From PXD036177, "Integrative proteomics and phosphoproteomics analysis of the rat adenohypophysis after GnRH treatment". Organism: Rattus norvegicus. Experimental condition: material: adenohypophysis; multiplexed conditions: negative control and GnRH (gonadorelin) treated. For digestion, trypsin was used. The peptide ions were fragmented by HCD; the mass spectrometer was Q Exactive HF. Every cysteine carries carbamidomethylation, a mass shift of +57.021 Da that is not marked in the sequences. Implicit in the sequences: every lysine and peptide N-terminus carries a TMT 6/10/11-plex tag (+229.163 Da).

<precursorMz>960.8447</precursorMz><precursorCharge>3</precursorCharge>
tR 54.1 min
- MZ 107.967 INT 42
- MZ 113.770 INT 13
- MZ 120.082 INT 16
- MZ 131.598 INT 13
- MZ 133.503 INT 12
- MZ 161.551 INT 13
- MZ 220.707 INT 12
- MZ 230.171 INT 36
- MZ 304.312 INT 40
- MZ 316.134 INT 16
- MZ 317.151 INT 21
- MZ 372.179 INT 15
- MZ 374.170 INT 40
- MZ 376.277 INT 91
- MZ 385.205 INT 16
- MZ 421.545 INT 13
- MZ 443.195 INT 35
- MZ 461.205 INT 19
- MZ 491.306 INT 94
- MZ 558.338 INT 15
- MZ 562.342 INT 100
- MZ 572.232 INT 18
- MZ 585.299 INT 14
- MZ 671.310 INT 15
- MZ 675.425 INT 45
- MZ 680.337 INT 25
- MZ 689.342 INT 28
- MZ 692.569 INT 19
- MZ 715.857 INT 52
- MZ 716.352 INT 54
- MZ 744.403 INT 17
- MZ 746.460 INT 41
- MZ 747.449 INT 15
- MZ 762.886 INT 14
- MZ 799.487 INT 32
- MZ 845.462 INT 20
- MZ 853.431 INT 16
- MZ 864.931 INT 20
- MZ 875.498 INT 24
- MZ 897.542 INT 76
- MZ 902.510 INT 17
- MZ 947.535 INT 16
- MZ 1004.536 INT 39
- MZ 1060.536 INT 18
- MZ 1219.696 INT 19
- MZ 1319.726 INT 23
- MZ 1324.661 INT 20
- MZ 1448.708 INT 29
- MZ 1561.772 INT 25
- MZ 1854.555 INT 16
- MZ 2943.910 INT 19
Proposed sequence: SLQADTTNTDTALTTLEEALADK
Confidence: confident, 99%
Modified residues: only the fixed ones | Explained intensity: 44% | Bonds covered: 13 of 22 | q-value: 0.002 | From protein: ELKS/Rab6-interacting/CAST family member 1 (Erc1, Q811U3) | Residues: 575-597 | Precursor neutral mass: 2879.512 Da | Order not shown by the fragments: S1-Q3, A4-D5, T7-N8, T9-A12, T14-L16
Labelled peaks:
  376.277 y1
  491.306 y2
  562.342 y3
  675.425 y4
  746.460 y5
  875.498 y6
  1004.536 y7
  1319.726 y10
  558.338 b3
  744.403 b5
  845.462 b6
  1060.536 b8
  1448.708 b12
  1561.772 b13
  372.179 int LEE
  385.205 int EALA
  230.171 cleaved tag